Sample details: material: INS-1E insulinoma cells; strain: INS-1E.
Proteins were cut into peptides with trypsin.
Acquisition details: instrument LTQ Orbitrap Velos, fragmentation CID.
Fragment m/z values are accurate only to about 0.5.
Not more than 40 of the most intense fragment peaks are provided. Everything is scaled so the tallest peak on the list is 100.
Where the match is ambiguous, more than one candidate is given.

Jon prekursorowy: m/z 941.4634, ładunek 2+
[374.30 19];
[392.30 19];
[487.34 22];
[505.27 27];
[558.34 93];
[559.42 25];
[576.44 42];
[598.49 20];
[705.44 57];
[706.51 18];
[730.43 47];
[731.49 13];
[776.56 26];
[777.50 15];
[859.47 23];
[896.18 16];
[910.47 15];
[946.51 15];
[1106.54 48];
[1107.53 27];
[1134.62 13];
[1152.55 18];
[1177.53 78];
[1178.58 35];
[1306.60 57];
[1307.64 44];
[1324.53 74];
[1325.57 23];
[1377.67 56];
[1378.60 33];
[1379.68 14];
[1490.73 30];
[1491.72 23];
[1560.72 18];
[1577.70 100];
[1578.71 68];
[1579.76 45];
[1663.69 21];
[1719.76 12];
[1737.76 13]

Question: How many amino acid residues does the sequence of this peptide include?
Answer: 15 residues in total.

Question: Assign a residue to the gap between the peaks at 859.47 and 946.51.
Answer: Gap of 87.04 observed, consistent with residue mass 87.03 for serine (S).

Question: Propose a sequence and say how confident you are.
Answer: [iTRAQ8plex]-SLAEAC[Carbamidomethyl]SEGDVNAVR (prob. 99%)

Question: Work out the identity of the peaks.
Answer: 392.30: b1; 487.34: b2-18; 505.27: b2; 558.34: y5; 559.42: y5 iso1; 576.44: b3; 705.44: b4; 706.51: b4 iso1; 730.43: y7; 731.49: y7 iso1; 776.56: b5; 777.50: b5 iso1; 859.47: y8; 946.51: y9; 1106.54: y10; 1107.53: y10 iso1; 1134.62: b8-18; 1152.55: b8; 1177.53: y11; 1178.58: y11 iso1; 1306.60: y12; 1307.64: y12 iso1; 1324.53: b10; 1325.57: b10 iso1; 1377.67: y13; 1378.60: y13 iso1; 1490.73: y14; 1491.72: y14 iso1

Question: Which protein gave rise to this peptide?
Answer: Ankyrin repeat domain-containing protein 17 (Ankrd17, A0A8I6AAR9, Rattus norvegicus), residues 222 to 236.

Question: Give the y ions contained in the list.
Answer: y5, y7, y8, y9, y10, y11, y12, y13 and y14.